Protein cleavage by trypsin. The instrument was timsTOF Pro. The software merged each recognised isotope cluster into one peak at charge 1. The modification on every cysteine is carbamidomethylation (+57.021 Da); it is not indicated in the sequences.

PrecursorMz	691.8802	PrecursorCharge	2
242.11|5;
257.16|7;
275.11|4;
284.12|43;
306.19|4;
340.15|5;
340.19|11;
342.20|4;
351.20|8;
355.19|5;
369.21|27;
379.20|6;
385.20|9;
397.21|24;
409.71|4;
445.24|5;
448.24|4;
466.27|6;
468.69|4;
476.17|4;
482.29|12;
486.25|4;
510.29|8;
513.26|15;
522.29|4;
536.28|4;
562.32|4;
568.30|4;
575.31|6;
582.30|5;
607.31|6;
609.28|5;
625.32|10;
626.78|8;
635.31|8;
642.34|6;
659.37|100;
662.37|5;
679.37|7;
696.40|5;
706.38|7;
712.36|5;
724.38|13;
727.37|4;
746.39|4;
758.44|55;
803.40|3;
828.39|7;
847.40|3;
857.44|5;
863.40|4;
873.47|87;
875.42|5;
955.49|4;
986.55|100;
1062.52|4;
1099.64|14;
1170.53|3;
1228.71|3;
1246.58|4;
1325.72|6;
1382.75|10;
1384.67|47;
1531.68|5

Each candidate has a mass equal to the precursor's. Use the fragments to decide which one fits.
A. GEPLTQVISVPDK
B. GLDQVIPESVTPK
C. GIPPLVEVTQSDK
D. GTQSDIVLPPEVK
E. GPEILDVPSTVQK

Chosen: E (GPEILDVPSTVQK). Ion types: b and y; matched: 5 for A, 2 for B, 1 for C, 1 for D and 12 for E.

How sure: 99%
Peak assignments:
257.16,y2-H2O
284.12,b3
340.19,int(PEI)
342.20,int(ILD)
369.21,a4
379.20,b4-H2O
397.21,b4
510.29,b5
562.32,y5
607.31,b6-H2O
625.32,b6
642.34,y6-NH3
659.37,y6
696.40,a7
706.38,b7-H2O
724.38,b7
758.44,y7
873.47,y8
986.55,y9
1099.64,y10
1325.72,y12
1382.75,precursor